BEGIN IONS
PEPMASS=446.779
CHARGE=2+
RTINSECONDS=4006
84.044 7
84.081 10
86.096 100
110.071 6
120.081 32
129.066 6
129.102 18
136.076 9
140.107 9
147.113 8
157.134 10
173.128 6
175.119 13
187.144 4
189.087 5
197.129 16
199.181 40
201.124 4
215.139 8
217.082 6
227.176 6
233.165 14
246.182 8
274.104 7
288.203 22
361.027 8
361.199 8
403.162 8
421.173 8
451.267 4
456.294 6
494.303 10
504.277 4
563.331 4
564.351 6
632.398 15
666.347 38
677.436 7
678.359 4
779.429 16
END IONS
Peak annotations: y1 +K 147.113; y5 632.398; y1-H2O 129.102; a2 233.165; Imm-K-NH3 84.081; Imm-L/I 86.096; Imm-F 120.081
Top candidate: FLSTK(prop)LK
P(correct): 30%
Runners-up: none in contention

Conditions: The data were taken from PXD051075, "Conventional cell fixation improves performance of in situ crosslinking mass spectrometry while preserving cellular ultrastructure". Species in the dataset: Escherichia coli and Homo sapiens. Protease for the digest: trypsin. Measured on Orbitrap Eclipse (HCD).